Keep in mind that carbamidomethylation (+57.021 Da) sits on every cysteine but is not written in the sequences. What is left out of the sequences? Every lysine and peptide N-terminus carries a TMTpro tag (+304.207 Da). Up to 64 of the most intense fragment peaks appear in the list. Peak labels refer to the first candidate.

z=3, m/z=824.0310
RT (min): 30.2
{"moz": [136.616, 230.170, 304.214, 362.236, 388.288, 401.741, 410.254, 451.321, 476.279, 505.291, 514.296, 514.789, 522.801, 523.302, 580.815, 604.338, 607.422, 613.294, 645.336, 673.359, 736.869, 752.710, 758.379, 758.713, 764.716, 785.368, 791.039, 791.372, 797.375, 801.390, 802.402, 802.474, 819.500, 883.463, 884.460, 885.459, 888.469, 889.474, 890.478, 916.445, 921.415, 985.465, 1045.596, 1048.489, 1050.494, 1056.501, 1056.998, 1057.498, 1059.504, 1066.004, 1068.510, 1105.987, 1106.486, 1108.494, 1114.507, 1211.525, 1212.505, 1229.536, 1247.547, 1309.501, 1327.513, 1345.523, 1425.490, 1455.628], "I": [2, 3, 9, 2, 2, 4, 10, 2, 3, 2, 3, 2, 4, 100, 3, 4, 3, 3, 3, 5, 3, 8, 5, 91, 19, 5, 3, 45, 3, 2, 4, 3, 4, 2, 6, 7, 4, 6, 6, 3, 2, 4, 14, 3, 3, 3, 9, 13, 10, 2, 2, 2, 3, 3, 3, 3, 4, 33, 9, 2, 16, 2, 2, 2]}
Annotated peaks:
| m/z | ion |
|---|---|
| 451.321 | y1 |
| 607.422 | y2 |
| 304.214 | y2++ |
| 819.500 | y4 |
| 410.254 | y4++ |
| 1045.596 | y6 |
| 523.302 | y6++ |
| 580.815 | y7++ |
| 645.336 | y8++ |
| 362.236 | b1 |
| 476.279 | b2 |
| 604.338 | b3 |
| 1425.490 | b9 |
| 802.474 | y4-NH3 |
| 401.741 | y4-NH3++ |
| 514.296 | y6-H2O++ |
| 514.789 | y6-NH3++ |
| 736.869 | y10-H3PO4++ |
| 801.390 | y11-H3PO4++ |
| 673.359 | b4-H3PO4 |
| 802.402 | b5-H3PO4 |
| 916.445 | b6-H3PO4 |
| 1327.513 | b9-H3PO4 |
| 791.372 | parent-H3PO4+++ |
Proposed peptides: {"GNQS[+79.9663]ENS[+79.9663]EDPEPDRK": "secure, 99%"}
PTMs: phosphorylation on S4 and phosphorylation on S7
Calculated monoisotopic mass: 2469.0707 Da
Explained intensity: 46%
Bonds covered: 9 of 14
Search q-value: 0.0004
Source protein: Neuronal PAS domain-containing protein 3 (NPAS3, Q8IXF0)
Position in protein: 487-501
Protein's organism: Homo sapiens
Observed mass: 2469.071 Da
Order not fixed by the main ion series: S4-S7, P10-E11, P12-D13

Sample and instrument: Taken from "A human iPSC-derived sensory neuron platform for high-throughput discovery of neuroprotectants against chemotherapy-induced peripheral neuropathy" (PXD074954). Source species: Homo sapiens. Sample conditions: run type: fraction series; extract: Fe-NTA phosphopeptide enrichment; fraction: 17. Proteins were cut into peptides with trypsin. Acquisition: HCD on Orbitrap Ascend.